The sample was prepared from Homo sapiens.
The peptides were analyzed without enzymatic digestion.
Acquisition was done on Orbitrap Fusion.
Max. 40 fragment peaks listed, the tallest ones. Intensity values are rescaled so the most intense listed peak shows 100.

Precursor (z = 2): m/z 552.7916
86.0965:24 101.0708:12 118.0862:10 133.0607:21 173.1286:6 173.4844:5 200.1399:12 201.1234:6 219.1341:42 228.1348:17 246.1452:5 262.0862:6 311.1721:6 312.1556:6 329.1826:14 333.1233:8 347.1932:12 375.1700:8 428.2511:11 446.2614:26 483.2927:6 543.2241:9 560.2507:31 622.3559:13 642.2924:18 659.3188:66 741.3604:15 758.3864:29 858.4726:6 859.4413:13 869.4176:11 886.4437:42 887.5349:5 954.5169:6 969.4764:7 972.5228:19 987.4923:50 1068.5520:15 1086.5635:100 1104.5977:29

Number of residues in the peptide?
Length: 10 residues.

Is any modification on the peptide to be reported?
Yes. Mods: oxidation on M3.

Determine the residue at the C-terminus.
Valine, symbol V.

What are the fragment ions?
86.0965 (immonium L/I), 101.0708 (immonium Q), 118.0862 (y1), 200.1399 (a2), 201.1234 (y2-H2O), 219.1341 (y2), 228.1348 (b2), 262.0862 (internal M(+15.99)N), 311.1721 (b3-CH4SO), 329.1826 (y3-H2O), 333.1233 (internal M(+15.99)NA), 347.1932 (y3), 375.1700 (b3), 428.2511 (y4-H2O), 446.2614 (y4), 543.2241 (b5-NH3), 560.2507 (b5), 642.2924 (b6-NH3), 659.3188 (b6), 741.3604 (b7-NH3), 758.3864 (b7), 859.4413 (y8-H2O), 869.4176 (b8-NH3), 886.4437 (b8), 969.4764 (b9-H2O), 972.5228 (y9-H2O), 987.4923 (b9)

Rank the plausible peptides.
NLM(+15.99)NAVVQTV [99%]

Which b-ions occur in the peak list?
b2, b3, b5, b6, b7, b8 and b9.

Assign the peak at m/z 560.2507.
You are looking at b5 at m/z 560.2507, which corresponds to the first 5 residues (NLMNA), charge 1+.

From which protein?
Catenin alpha-1 (CTNNA1, P35221), residues 824 to 833; number of other genes with the same peptide: 1.